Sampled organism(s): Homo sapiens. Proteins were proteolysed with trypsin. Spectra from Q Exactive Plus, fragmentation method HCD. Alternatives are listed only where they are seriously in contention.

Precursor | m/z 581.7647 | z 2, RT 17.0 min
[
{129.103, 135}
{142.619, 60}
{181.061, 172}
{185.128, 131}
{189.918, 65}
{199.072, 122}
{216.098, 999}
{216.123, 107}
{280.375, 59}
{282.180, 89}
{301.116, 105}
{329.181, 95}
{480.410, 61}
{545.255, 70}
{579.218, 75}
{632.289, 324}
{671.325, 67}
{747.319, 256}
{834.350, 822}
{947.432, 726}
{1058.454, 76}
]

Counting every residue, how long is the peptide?
It contains 11 residues.

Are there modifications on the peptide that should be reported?
Yes. The peptide carries the following: a heavy SILAC label on R11.

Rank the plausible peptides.
SQLSDSSSADR[Label:13C(6)15N(4)] 0.99

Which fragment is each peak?
y1 (185.13), b2-NH3 (199.07), b2 (216.10), b3 (329.18), y5 (545.26), y6 (632.29), y7 (747.32), y8 (834.35), y9 (947.43), y10-NH3 (1058.45)

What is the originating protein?
Isoform 3 of Ligand-dependent corepressor (LCOR, Q96JN0-3), residues 819 to 829.

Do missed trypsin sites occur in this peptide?
None.

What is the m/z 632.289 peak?
Identity of m/z 632.289: y6 - the last 6 residues (SSSADR), charge 1+.

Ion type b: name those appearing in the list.
b2 and b3.